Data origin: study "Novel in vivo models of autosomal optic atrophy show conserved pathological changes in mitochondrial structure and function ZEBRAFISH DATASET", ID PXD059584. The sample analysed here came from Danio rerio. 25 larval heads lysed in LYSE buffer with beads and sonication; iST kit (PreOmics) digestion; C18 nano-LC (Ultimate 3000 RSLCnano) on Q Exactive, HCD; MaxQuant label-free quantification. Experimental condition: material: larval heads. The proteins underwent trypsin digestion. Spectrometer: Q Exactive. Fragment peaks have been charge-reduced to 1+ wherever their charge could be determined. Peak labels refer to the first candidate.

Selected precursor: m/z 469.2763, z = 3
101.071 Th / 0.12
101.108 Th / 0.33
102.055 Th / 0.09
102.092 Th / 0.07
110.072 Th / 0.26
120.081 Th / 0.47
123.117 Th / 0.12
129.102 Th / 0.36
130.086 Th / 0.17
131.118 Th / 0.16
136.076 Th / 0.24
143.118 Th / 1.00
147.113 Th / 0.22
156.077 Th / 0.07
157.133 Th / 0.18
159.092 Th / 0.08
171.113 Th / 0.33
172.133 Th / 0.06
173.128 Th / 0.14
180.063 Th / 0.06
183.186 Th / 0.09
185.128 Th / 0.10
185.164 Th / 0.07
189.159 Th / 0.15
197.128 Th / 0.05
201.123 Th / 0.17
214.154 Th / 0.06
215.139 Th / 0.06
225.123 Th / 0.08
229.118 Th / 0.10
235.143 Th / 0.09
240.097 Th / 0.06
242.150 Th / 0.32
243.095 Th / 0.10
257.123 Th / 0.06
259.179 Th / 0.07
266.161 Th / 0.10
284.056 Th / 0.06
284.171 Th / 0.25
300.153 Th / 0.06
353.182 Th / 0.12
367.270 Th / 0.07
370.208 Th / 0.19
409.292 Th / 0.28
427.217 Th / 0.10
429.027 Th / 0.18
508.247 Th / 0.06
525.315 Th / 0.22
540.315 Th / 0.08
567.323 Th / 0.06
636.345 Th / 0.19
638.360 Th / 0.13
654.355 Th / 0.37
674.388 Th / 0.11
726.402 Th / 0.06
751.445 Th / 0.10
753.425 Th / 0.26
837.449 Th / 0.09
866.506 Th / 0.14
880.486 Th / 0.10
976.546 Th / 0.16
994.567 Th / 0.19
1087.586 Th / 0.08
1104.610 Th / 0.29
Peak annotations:
| m/z | ion |
|---|---|
| 101.071 | imm(Q) |
| 101.108 | imm(K) |
| 102.055 | imm(E) |
| 110.072 | imm(H) |
| 129.102 | y1-H2O |
| 130.086 | y1-NH3 |
| 143.118 | a2 |
| 147.113 | y1 |
| 157.133 | int. AL-CO |
| 171.113 | b2 |
| 185.128 | int. AL |
| 201.123 | int. VE-CO |
| 214.154 | int. LQ-CO |
| 229.118 | int. VE |
| 242.150 | int. LQ |
| 257.123 | int. QQ |
| 266.161 | y2-H2O |
| 284.171 | y2 |
| 370.208 | int. LQQ |
| 525.315 | y5 |
| 540.315 | b5 |
| 636.345 | y6-H2O |
| 654.355 | y6 |
| 753.425 | y7 |
| 866.506 | y8 |
| 994.567 | y9 |
| 1104.610 | y10-H2O |
Top hit: AVLQQLVEGALHK 0.99
Modified residues: none | Formula: C63H108N18O18 | Calculated monoisotopic mass: 1404.8089 Da | Mass error: -1.3 ppm | Intensity explained: 60% | Bonds covered: 8 of 12 | From protein: Integrator complex subunit 5 (ints5, A0A0R4IY96) | Location: 692-704 | Protein's organism: Danio rerio | Order not shown by the fragments: A1-V2, L3-Q4, G9-L11